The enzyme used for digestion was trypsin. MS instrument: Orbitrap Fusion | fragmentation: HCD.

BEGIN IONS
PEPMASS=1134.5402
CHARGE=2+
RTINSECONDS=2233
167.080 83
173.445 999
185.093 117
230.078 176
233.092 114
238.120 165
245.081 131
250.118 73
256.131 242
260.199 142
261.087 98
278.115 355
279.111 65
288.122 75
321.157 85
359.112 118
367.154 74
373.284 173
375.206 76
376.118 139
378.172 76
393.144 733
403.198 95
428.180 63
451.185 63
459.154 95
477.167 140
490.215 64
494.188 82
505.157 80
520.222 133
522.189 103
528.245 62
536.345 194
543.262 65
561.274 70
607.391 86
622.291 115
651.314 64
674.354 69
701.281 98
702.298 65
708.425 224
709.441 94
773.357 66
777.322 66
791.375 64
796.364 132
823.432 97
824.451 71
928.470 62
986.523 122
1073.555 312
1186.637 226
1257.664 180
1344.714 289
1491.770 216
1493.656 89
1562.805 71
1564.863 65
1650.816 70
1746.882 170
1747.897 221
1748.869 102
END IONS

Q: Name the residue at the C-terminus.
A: Lysine, K.

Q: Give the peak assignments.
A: [(185.093, "internal PS"), (230.078, "internal ND"), (238.120, "internal PSA-H2O"), (250.118, "a2"), (256.131, "internal PSA"), (260.199, "y2"), (261.087, "b2-NH3"), (278.115, "b2"), (288.122, "internal DTA"), (373.284, "y3"), (376.118, "b3-NH3"), (393.144, "b3"), (403.198, "internal PSAF"), (451.185, "internal YDTA"), (494.188, "a4"), (505.157, "b4-NH3"), (522.189, "b4"), (536.345, "y4"), (607.391, "y5"), (708.425, "y6"), (986.523, "y8"), (1073.555, "y9"), (1186.637, "y10"), (1257.664, "y11"), (1344.714, "y12"), (1491.770, "y13"), (1562.805, "y14"), (1746.882, "y16"), (1747.897, "y16 isotope")]

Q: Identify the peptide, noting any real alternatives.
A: YNDEPSAFSALSYDTAYLLK (near certain)

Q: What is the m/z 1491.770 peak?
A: m/z 1491.770 is identified as y13, representing the last 13 residues (FSALSYDTAYLLK), charge 1+.

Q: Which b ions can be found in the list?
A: b2, b3 and b4.